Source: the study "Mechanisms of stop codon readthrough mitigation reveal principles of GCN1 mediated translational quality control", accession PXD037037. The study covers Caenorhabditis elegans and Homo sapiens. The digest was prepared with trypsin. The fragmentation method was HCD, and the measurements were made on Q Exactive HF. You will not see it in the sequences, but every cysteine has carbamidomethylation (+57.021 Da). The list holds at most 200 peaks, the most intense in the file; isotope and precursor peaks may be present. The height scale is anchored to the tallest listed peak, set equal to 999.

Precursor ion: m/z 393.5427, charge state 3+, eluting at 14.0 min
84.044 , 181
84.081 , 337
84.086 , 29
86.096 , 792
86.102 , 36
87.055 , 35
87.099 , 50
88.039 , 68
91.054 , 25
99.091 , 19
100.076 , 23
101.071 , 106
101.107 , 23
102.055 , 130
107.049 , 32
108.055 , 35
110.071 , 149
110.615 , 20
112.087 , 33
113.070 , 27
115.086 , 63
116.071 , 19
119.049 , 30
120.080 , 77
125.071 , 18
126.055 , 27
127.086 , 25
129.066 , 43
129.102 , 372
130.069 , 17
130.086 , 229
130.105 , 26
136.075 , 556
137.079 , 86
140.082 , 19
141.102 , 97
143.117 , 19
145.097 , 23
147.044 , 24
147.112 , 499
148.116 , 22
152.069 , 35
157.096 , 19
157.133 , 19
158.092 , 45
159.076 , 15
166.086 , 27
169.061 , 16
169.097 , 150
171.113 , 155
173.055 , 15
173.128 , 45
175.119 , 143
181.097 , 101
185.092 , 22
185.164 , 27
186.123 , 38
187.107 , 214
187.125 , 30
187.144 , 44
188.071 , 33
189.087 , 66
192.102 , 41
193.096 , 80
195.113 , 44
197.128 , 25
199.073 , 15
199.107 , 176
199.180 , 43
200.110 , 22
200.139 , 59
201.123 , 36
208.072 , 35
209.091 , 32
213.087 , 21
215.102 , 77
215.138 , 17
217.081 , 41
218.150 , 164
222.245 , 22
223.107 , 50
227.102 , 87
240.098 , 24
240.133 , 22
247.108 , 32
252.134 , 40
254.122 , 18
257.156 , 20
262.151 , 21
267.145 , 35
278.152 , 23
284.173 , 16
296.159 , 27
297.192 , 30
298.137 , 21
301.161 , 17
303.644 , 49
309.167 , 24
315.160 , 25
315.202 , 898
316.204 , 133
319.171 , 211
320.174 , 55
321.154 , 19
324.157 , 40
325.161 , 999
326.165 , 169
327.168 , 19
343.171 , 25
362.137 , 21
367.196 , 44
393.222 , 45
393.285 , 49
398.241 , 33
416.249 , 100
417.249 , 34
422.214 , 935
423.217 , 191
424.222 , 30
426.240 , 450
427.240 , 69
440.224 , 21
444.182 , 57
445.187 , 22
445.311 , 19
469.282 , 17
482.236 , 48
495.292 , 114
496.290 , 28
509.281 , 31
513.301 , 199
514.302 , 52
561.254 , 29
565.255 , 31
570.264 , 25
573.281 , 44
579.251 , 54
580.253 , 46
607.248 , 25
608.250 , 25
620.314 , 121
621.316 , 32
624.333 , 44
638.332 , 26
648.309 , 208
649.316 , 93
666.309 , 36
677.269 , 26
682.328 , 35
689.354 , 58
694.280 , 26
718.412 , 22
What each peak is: 84.044 = E-H2O immonium, 84.081 = K-NH3 immonium, 101.107 = K immonium, 102.055 = a(1), 112.087 = R-NH3 immonium, 129.102 = y(1)-H2O, 130.086 = y(1)-NH3, 130.105 = y(1)-H2O M+1, 141.102 = int(PA-CO), 147.112 = y(1), 148.116 = y(1) M+1, 159.076 = a(2), 169.061 = b(2)-H2O, 169.097 = int(PA), 171.113 = int(PT-CO), 181.097 = int(PT-H2O), 195.113 = int(PP), 199.107 = int(PT), 200.110 = int(PT) M+1, 200.139 = y(2)-H2O, 201.123 = y(2)-NH3, 209.091 = int(PE-H2O), 218.150 = y(2), 227.102 = int(PE), 257.156 = y(5)^2, 296.159 = int(PTP), 297.192 = y(3)-H2O, 315.202 = y(3), 316.204 = y(3) M+1, 324.157 = int(PPE), 325.161 = b(3)-H2O, 326.165 = b(3)-H2O M+1, 327.168 = b(3)-H2O M+2, 343.171 = b(3), 367.196 = int(PTPA), 398.241 = y(4)-H2O, 416.249 = y(4), 417.249 = y(4) M+1, 422.214 = b(4)-H2O, 423.217 = b(4)-H2O M+1, 424.222 = b(4)-H2O M+2, 440.224 = b(4), 495.292 = y(5)-H2O, 496.290 = y(5)-H2O M+1, 513.301 = y(5), 514.302 = y(5) M+1, 624.333 = y(6)-H2O, 648.309 = b(6)-H2O, 649.316 = b(6)-H2O M+1
Peptide matches:
1) EGRPPEPTPAK [99%]
Theoretical neutral mass: 1177.6091 Da
Precursor error: -2.4 ppm
Matched intensity: 56%
Bonds covered: 7 of 10
Protein's organism: Homo sapiens
Neutral mass: 1177.606 Da
Likely co-fragmented peptide: DRDGYSYGSR [z=3] - 175.119 = y(1), 262.151 = y(2), 319.171 = y(3), 444.182 = b(4), 482.236 = y(4), 607.248 = b(5), 694.280 = b(6)